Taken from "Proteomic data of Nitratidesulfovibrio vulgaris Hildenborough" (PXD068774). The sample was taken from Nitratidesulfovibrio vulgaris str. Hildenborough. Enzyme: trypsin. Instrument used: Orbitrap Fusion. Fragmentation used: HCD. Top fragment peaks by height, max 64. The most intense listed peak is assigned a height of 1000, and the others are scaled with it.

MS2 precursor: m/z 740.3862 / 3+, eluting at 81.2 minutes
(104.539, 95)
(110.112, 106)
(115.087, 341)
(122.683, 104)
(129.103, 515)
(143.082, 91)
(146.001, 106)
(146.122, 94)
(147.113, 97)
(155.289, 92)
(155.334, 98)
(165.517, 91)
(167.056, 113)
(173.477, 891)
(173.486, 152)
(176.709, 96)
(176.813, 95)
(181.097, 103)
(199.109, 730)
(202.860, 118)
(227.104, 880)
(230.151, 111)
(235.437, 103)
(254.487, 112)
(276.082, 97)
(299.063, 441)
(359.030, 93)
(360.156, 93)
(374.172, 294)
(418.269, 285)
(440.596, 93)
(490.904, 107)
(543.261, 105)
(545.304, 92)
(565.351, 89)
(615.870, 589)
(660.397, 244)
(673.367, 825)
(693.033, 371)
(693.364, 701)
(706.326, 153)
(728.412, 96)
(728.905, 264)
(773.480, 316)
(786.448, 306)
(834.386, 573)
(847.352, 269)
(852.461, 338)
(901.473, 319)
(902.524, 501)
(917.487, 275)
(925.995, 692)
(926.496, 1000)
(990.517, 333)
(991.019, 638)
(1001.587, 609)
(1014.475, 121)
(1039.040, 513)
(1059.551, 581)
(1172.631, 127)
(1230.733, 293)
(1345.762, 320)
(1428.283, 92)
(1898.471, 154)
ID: AAPEFTEQN(+0.98)TKVELLETGIK
Match confidence: high, 98%
Theoretical neutral mass: 2218.1369 Da
Bonds covered: 13 of 19
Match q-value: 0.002
Neutral mass: 2218.137 Da
Order not fixed by the main ion series: T6-Q8, L15-E16, T17-I19
Peak labels: 147.113 y1, 418.269 y4, 660.397 y6, 773.480 y7, 902.524 y8, 1001.587 y9, 565.351 y10(2+), 1230.733 y11, 615.870 y11(2+), 1345.762 y12, 852.461 y15(2+), 925.995 y16(2+), 990.517 y17(2+), 1039.040 y18(2+), 693.033 y18(3+), 143.082 b2, 129.103 y1-H2O, 728.412 y13-H2O(2+), 728.905 y13-NH3(2+), 917.487 y16-NH3(2+), 115.087 a2, 374.172 int(PEF), 693.364 y18(3+) isotope, 926.496 y16(2+) isotope, 991.019 y17(2+) isotope